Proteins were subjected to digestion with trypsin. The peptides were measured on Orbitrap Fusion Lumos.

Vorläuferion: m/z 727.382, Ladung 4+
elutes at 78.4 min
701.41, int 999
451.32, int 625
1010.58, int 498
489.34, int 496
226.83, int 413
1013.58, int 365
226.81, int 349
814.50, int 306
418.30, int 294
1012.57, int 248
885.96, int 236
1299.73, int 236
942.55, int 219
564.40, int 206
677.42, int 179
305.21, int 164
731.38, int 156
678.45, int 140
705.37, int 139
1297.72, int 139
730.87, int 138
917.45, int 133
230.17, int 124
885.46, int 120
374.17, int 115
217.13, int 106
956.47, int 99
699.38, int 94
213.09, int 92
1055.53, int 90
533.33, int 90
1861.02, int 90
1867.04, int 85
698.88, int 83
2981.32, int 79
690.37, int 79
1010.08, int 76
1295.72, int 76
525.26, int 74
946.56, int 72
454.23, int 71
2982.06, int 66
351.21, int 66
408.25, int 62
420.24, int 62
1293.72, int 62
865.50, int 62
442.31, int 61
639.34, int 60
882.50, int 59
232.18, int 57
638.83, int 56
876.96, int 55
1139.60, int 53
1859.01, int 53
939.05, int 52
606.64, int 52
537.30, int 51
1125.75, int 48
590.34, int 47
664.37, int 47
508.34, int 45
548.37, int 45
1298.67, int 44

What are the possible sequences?
1. (+304.21)-IAPDLQMPFEPSHENM(+15.99)ANLK(+304.21) - near certain, 99%

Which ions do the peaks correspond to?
{"y1": 451.32, "y2": 564.40, "y3": 678.45, "y7": 1139.60, "y8++": 638.83, "y10++": 730.87, "y13++": 917.45, "b1": 418.30, "b2": 489.34, "b4": 701.41, "b5": 814.50, "b6": 942.55, "y6-CH4SO": 946.56, "y10-CH4SO++": 698.88, "y13-CH4SO++": 885.46, "int. PD": 213.09, "int. PFE": 374.17, "int. PDLQ": 454.23, "intact tag": 305.21, "y8++ M+1": 639.34, "y10-CH4SO++ M+1": 699.38, "y10++ M+1": 731.38, "y13-CH4SO++ M+1": 885.96}
Probably mixed in: (+304.21)-LDMYEVIEK(+304.21)K(+304.21) [z=3] - b2 533.33, b3 664.37, b5 956.47, b6 1055.53, y4 1125.75